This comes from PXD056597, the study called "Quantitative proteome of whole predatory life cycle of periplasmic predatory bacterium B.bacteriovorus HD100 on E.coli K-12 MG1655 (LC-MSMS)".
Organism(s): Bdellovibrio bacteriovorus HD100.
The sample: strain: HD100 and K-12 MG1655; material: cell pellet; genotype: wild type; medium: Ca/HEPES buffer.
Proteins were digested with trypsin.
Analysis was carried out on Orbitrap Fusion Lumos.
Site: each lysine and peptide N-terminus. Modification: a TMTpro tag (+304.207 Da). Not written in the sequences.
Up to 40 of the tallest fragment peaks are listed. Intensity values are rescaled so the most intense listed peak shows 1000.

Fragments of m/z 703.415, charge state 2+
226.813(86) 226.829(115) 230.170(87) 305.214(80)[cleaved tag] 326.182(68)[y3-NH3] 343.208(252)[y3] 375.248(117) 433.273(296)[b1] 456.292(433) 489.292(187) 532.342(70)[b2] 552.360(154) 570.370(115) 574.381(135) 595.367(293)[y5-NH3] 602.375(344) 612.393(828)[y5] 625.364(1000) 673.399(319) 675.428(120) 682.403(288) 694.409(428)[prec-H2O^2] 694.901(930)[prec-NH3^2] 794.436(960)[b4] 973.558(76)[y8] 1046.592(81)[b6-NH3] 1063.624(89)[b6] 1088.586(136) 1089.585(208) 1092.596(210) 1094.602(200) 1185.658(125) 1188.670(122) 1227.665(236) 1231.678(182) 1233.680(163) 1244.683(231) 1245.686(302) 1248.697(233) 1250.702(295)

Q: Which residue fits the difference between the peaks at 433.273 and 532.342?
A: The spacing comes out at 99.069. That corresponds to valine (V), residue mass 99.068.

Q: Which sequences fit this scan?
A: QVFDLRPAR, 0.99

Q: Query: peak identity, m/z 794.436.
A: The m/z 794.436 peak is b4, meaning the first 4 residues (QVFD), charge 1+.

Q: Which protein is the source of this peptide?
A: S-adenosylmethionine synthase (metK, Q6MPK2), residues 332 to 340.